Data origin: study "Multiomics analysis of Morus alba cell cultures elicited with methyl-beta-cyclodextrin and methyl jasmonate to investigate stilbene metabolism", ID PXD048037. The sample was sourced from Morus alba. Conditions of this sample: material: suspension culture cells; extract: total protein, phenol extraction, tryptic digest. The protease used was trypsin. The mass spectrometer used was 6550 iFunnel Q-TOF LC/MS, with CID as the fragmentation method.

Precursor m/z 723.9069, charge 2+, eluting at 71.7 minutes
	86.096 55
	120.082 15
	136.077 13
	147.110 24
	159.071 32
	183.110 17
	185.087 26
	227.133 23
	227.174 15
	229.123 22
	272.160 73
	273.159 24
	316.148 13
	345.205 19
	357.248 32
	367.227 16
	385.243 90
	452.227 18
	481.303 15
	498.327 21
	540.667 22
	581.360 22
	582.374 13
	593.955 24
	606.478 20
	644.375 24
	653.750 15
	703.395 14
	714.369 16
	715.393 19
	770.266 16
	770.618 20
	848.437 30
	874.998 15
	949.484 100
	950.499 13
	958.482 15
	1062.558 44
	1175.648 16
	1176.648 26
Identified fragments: 848.437: y8 | 949.484: y9 | 1062.558: y10 | 1175.648: y11 | 272.160: b3 | 385.243: b4 | 498.327: b5 | 581.360: b6-H2O | 357.248: a4 | 715.393: parent-NH3++ | 227.174: int(LL) | 316.148: int(SLD) | 86.096: imm(L/I)
Interpretation: SALLLTGSLDETVK (90%)
Molecular formula: C63H111N15O23 | Monoisotopic mass: 1445.7977 Da | Explained intensity: 51% | Cleavages seen: 4 of 13 | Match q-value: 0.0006 | Protein match: WD repeat-containing protein 61 (L484_027335, W9QJV4) | Position in protein: 30-43